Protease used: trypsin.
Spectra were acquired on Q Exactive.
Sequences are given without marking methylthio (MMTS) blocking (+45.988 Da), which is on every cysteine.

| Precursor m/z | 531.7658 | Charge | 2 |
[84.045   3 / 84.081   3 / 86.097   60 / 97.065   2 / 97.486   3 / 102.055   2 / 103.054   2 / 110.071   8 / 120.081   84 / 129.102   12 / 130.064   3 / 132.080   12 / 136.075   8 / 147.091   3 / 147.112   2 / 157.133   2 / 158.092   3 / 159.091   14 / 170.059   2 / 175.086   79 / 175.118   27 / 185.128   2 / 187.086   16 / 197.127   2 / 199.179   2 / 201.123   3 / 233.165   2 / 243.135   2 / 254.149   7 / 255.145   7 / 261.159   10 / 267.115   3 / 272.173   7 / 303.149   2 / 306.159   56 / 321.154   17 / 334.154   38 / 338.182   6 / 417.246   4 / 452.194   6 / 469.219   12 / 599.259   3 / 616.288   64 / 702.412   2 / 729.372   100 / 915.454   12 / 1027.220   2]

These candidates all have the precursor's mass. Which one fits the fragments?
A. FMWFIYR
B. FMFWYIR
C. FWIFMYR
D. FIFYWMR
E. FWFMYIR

C.

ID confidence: high, 99%
Matched peaks:
  175.118 y1 +R
  338.182 y2 +Y
  469.219 y3 +M
  616.288 y4 +F
  729.372 y5 +I
  915.454 y6 +W
  334.154 b2 +FW
  158.092 y1-NH3
  321.154 y2-NH3
  452.194 y3-NH3
  599.259 y4-NH3
  306.159 a2
  233.165 int. IF-CO
  261.159 int. IF
  86.097 imm. L/I
  120.081 imm. F
  136.075 imm. Y
  159.091 imm. W